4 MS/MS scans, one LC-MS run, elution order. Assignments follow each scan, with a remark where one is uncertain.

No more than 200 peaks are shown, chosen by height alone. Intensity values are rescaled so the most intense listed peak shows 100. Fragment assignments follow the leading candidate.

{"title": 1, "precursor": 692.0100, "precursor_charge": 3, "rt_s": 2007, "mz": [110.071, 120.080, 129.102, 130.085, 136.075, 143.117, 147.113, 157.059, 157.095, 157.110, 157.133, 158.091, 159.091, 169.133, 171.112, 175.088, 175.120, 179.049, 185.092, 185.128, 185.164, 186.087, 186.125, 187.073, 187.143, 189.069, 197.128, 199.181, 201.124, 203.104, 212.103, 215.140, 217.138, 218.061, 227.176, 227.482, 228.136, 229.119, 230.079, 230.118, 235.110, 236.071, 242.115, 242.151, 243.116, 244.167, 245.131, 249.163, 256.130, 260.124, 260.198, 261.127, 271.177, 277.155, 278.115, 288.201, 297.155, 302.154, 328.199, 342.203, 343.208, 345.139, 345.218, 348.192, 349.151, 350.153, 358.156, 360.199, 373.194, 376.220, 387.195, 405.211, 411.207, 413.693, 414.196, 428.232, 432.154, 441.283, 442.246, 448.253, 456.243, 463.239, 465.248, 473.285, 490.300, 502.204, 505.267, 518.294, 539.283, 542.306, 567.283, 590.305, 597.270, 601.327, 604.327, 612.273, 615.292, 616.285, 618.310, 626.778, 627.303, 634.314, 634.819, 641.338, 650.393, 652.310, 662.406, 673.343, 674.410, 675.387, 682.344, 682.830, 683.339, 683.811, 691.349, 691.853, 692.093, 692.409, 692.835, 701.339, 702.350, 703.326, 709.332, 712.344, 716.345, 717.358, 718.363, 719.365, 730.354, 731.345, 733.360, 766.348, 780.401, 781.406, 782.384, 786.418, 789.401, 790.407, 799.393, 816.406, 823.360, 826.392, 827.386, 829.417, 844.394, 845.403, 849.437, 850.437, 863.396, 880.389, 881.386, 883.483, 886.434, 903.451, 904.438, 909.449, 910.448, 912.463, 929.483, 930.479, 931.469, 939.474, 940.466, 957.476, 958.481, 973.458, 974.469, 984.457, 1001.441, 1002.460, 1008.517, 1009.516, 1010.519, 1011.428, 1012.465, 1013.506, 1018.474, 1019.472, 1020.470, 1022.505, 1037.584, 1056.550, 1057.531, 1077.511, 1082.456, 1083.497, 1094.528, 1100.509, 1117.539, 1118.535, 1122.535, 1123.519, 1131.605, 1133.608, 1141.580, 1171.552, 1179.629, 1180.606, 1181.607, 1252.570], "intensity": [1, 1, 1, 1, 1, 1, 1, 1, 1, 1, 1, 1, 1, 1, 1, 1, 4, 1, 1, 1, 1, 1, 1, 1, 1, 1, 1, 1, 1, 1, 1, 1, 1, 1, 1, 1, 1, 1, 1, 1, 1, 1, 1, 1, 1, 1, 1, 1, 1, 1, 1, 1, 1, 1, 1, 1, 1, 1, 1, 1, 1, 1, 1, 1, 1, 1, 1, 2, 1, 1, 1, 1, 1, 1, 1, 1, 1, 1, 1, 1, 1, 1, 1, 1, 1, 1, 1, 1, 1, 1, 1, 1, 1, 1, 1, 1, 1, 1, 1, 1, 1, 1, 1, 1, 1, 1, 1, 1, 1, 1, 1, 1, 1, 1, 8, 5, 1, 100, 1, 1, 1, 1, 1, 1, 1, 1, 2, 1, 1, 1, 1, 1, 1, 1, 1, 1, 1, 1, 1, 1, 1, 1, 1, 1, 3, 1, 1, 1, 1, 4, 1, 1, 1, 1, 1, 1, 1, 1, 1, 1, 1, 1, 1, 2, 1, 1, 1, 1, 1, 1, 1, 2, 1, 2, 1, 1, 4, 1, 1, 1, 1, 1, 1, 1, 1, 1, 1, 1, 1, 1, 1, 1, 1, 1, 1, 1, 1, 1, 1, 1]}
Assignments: [(175.120, "y1 +R"), (360.199, "y3 +GQ"), (473.285, "y4 +I"), (604.327, "y5 +M"), (718.363, "y6 +N"), (789.401, "y7 +A"), (903.451, "y8 +N"), (1018.474, "y9 +N[Deamidated]"), (1117.539, "y10 +V"), (567.283, "b6"), (730.354, "b7 +Y"), (844.394, "b8 +N"), (957.476, "b9 +I"), (1056.550, "b10 +V"), (1171.552, "b11 +N[Deamidated]"), (886.434, "b17²⁺"), (157.110, "y1-H2O"), (158.091, "y1-NH3"), (701.339, "y6-NH3"), (1001.441, "y9-NH3"), (1100.509, "y10-NH3"), (212.103, "b3-H2O"), (712.344, "b7-H2O"), (826.392, "b8-H2O"), (413.693, "b8-H2O²⁺"), (939.474, "b9-H2O"), (940.466, "b9-NH3"), (634.314, "b12-H2O²⁺"), (816.406, "a8"), (929.483, "a9"), (302.154, "int(MIG)"), (502.204, "int(SHYN)"), (110.071, "H immonium"), (136.075, "Y immonium"), (414.196, "b8-H2O²⁺+i"), (634.819, "b12-H2O²⁺+i"), (719.365, "y6+i"), (790.407, "y7+i"), (845.403, "b8+i"), (930.479, "a9+i"), (958.481, "b9+i"), (1019.472, "y9+i"), (1020.470, "y9+2i"), (1118.535, "y10+i")]
Best candidate: GATLSHYNIVN[Deamidated]NANMIGQR (possible, 50%); alternatively GATLSHYNIVNN[Deamidated]ANMIGQR (possible, 50%)
These differ only in where the modification sits.
Organism: Bos taurus | Measured neutral mass: 2073.008 Da

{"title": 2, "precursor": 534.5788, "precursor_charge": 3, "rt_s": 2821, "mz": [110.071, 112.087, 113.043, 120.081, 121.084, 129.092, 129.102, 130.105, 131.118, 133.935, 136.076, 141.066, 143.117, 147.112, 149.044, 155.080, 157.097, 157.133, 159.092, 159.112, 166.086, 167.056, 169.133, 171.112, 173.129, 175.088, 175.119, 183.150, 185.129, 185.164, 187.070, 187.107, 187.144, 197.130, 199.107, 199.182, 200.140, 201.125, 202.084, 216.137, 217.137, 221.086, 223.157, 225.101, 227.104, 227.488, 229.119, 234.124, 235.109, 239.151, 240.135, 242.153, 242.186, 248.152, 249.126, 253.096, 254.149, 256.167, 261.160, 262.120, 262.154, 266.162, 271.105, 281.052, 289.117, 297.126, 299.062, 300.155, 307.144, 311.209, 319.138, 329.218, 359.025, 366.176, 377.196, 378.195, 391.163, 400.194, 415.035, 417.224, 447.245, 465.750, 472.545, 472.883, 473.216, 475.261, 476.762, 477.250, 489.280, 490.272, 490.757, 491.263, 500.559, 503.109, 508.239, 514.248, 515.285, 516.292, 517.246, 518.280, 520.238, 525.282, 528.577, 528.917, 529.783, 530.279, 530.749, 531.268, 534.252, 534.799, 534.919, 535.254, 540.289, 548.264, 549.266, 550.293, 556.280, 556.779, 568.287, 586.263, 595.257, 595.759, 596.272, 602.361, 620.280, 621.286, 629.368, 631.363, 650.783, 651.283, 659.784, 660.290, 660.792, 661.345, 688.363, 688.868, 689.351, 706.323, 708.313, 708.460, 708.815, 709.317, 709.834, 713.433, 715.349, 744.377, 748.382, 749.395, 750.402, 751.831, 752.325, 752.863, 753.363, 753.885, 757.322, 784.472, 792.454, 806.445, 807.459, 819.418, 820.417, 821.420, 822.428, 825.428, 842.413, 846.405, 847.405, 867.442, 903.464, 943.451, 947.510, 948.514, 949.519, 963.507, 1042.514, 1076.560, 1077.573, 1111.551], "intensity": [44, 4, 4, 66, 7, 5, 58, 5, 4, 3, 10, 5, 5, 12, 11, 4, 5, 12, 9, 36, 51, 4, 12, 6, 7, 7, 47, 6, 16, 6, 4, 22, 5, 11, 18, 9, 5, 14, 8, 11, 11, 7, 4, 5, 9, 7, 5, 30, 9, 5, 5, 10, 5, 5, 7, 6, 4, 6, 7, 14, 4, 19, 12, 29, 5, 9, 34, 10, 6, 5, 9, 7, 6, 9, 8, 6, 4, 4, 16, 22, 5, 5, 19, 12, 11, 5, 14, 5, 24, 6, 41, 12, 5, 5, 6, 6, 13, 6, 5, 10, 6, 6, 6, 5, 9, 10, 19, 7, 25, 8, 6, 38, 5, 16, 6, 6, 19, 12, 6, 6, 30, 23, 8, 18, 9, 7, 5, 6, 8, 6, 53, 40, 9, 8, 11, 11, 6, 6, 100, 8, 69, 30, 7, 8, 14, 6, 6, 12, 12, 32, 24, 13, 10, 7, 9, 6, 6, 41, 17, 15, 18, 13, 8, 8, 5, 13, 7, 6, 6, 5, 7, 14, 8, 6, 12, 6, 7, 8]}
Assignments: [(175.119, "y1 +R"), (417.224, "y3 +NQ"), (548.264, "y4 +M"), (661.345, "y5 +I"), (530.749, "y8²⁺ +FTE[Cation:Na]"), (595.257, "y9²⁺ +E"), (659.784, "y10²⁺ +E"), (708.313, "y11²⁺ +P"), (472.545, "y11³⁺"), (751.831, "y12²⁺ +S"), (187.107, "b2 +VS"), (400.194, "y3-NH3"), (586.263, "y9-H2O²⁺"), (650.783, "y10-H2O²⁺"), (159.112, "a2"), (256.167, "a3"), (528.577, "prec-H2O³⁺"), (112.087, "R-NH3 immonium"), (120.081, "F immonium"), (121.084, "F immonium+i"), (472.883, "y11³⁺+i"), (473.216, "y11³⁺+2i"), (528.917, "prec-H2O³⁺+i"), (549.266, "y4+i"), (595.759, "y9²⁺+i"), (651.283, "y10-H2O²⁺+i"), (660.290, "y10²⁺+i"), (660.792, "y10²⁺+2i"), (708.815, "y11²⁺+i"), (709.317, "y11²⁺+2i")]
Best candidate: VSPEEFTEIMNQR with a sodium ion in place of a proton (+21.982 Da) (unlocalised) (probable, 90%)
Organism: Bos taurus | Measured neutral mass: 1600.715 Da

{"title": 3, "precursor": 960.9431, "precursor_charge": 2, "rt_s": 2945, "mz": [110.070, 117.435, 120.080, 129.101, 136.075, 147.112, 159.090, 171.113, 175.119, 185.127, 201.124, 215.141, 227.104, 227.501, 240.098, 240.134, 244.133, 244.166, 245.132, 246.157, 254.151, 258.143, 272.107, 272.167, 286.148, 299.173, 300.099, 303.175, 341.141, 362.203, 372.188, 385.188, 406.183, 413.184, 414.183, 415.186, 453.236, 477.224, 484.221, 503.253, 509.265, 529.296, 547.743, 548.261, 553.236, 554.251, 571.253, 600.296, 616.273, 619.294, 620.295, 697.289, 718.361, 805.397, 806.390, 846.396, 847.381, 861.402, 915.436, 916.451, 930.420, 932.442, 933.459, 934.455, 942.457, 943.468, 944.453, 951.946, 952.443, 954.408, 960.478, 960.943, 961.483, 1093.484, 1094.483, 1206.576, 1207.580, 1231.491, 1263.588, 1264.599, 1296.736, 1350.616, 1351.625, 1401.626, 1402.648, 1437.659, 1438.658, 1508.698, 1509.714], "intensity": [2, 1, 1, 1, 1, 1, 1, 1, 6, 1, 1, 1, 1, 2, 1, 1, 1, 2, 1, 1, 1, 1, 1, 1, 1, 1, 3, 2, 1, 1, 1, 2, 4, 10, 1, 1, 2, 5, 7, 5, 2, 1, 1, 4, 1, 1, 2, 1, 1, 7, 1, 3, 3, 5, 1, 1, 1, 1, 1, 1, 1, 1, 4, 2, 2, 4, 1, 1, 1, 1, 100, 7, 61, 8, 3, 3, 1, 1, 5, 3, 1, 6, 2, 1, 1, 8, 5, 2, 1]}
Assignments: [(175.119, "y1 +R"), (246.157, "y2 +A"), (406.183, "y3 +C[Carbamidomethyl]"), (477.224, "y4 +A"), (548.261, "y5 +A"), (619.294, "y6 +A"), (718.361, "y7 +V"), (805.397, "y8 +S"), (933.459, "y9 +Q"), (1093.484, "y10 +C[Carbamidomethyl]"), (1206.576, "y11 +L"), (1263.588, "y12 +G"), (1350.616, "y13 +S"), (1437.659, "y14 +S"), (1508.698, "y15 +A"), (300.099, "b3 +C[Pyro-carbamidomethyl]GV"), (413.184, "b4 +L"), (484.221, "b5 +A"), (571.253, "b6 +S"), (915.436, "y9-H2O"), (553.236, "b6-H2O"), (697.289, "b8-H2O"), (272.107, "a3"), (385.188, "a4"), (951.946, "prec-H2O²⁺"), (960.943, "prec²⁺"), (171.113, "int(GL)"), (185.127, "int(LA)"), (240.134, "int(SGL-H2O)"), (258.143, "int(SGL)"), (620.295, "y6+i"), (934.455, "y9+i"), (952.443, "prec-H2O²⁺+i"), (1094.483, "y10+i"), (1207.580, "y11+i"), (1264.599, "y12+i"), (1351.625, "y13+i"), (1438.658, "y14+i"), (1509.714, "y15+i")]
Best candidate: C[Pyro-carbamidomethyl]GVLASSGLC[Carbamidomethyl]QSVAAAC[Carbamidomethyl]AR (likely, 70%)
Measured neutral mass: 1919.872 Da

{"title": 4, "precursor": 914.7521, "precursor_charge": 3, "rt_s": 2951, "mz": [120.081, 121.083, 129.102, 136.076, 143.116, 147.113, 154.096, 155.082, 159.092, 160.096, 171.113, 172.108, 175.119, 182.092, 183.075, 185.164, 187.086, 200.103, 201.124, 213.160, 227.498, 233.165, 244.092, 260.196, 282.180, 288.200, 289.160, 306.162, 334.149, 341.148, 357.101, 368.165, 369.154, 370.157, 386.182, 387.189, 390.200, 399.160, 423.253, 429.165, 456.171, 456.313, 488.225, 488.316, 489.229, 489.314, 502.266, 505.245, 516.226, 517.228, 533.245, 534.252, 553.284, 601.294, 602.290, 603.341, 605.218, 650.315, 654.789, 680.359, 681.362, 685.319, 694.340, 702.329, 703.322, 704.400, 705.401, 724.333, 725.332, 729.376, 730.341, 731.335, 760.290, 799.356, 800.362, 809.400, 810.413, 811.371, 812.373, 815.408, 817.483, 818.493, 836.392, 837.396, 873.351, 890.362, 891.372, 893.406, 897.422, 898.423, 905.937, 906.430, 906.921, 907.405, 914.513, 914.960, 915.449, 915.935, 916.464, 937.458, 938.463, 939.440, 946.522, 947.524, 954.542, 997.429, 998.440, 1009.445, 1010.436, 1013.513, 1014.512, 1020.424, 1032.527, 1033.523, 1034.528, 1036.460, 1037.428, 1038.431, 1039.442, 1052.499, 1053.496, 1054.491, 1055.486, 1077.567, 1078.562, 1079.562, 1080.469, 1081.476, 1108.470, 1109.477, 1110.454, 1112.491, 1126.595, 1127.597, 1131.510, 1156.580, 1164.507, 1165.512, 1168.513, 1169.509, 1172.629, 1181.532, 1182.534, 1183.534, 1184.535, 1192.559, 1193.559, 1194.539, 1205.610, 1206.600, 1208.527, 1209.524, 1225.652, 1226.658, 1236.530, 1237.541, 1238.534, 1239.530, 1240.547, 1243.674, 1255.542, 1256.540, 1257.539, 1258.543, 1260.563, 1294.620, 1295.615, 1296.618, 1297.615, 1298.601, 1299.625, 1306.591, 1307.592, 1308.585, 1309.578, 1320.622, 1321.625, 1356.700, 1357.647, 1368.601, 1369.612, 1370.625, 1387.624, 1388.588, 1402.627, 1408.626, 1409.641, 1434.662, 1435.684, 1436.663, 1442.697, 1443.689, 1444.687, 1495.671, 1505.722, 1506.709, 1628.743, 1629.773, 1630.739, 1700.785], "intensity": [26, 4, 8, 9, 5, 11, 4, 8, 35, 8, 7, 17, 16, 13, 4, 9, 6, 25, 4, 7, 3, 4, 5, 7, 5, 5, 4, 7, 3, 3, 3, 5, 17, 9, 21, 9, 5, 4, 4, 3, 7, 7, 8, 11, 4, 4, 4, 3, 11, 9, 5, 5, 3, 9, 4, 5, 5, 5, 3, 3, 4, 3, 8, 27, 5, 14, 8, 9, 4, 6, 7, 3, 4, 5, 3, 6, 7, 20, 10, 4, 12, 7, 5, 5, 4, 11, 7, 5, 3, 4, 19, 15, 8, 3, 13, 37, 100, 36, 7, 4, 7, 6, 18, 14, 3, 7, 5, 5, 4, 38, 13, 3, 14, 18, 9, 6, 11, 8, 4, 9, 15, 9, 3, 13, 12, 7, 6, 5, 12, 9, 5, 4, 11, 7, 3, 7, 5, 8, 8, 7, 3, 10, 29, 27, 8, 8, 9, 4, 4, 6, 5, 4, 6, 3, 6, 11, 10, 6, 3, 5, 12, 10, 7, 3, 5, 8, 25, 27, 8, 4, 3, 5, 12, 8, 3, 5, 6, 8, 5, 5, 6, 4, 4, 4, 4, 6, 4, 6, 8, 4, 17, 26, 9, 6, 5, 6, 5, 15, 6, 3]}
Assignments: [(175.119, "y1 +R"), (288.200, "y2 +I"), (488.316, "y4 +SL"), (603.341, "y5 +D"), (704.400, "y6 +T"), (817.483, "y7 +I"), (946.522, "y8 +E"), (1077.567, "y9 +M"), (1206.600, "y10 +Q[Deamidated]"), (1321.625, "y11 +D"), (1435.684, "y12 +N"), (1506.709, "y13 +A"), (601.294, "b5"), (730.341, "b6 +E"), (890.362, "b7 +C[Carbamidomethyl]"), (1037.428, "b8 +F"), (1108.470, "b9 +A"), (1236.530, "b10 +Q"), (1307.592, "b11 +A"), (873.351, "b7-NH3"), (1020.424, "b8-NH3"), (1009.445, "a8"), (120.081, "F immonium"), (121.083, "F immonium+i"), (705.401, "y6+i"), (818.493, "y7+i"), (891.372, "b7+i"), (947.524, "y8+i"), (1038.431, "b8+i"), (1039.442, "b8+2i"), (1078.562, "y9+i"), (1079.562, "y9+2i"), (1109.477, "b9+i"), (1308.585, "b11+i"), (1309.578, "b11+2i")]
Best candidate: SRELDEC[Carbamidomethyl]FAQANDQ[Deamidated]MEITDSLIR (probable, 90%); alternatively SRELDEC[Carbamidomethyl]FAQAN[Deamidated]DQMEITDSLIR (unlikely, 10%)
These differ only in where the modification sits.
Mods: carbamidomethylation on C7 and deamidation on Q14 | Calculated mass: 2741.2273 Da | Error: +2.6 ppm | Organism: Bos taurus | Measured neutral mass: 2741.234 Da | Order not fixed by the main ion series: S1-D5, S20-L21

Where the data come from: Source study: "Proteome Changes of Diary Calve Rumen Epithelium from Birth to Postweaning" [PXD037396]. The sample comes from Bos taurus. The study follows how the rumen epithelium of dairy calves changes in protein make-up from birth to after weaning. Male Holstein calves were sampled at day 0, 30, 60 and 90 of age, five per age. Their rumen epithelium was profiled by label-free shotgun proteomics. Recorded for this sample: strain: Holstein; material: rumen epithelium. Digested with trypsin. Fragment spectra were generated by HCD and measured on Q Exactive HF.